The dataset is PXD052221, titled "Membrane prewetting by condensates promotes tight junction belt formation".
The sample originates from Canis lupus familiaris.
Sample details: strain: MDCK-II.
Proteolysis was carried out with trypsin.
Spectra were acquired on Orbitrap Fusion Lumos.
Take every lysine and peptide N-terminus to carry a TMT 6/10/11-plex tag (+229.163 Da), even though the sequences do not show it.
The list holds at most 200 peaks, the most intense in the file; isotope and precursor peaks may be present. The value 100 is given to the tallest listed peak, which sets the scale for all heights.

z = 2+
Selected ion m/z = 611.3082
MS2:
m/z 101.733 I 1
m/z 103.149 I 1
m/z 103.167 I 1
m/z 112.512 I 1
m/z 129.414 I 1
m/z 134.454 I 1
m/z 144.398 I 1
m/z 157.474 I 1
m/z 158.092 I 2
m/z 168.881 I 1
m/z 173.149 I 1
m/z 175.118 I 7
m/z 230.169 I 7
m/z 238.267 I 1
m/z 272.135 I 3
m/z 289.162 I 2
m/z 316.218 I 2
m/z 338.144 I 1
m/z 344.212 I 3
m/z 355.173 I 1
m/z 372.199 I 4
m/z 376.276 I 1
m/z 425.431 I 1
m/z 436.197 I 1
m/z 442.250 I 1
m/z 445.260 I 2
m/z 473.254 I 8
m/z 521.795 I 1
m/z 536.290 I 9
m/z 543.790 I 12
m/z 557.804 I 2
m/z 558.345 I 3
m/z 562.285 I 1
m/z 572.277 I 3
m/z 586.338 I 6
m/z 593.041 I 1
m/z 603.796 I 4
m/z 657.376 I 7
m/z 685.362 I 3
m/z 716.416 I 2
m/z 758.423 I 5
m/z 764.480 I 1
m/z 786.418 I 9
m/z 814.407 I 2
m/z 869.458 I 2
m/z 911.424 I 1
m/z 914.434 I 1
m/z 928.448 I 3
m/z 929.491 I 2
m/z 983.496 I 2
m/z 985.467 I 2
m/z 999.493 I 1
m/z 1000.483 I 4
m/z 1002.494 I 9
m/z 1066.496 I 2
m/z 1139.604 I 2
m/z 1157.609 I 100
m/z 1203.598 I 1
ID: NEIAEM(+15.99)NR [very strong]
Modifications: oxidation on M6
Calculated mass: 1220.6022 Da
Precursor mass error: -0.3 ppm
Matched intensity: 31%
Bonds covered: 7 of 7
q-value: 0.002
Protein's organism: Canis lupus
Order not shown by the fragments: none
Matched peaks:
175.118 y1
289.162 y2
436.197 y3
344.212 b1
473.254 b2
586.338 b3
657.376 b4
786.418 b5
158.092 y1-NH3
272.135 y2-NH3
372.199 y3-CH4SO
572.277 y5-CH4SO
685.362 y6-CH4SO
814.407 y7-CH4SO
869.458 b6-CH4SO
983.496 b7-CH4SO
316.218 a1
445.260 a2
558.345 a3
758.423 a5
230.169 tag ion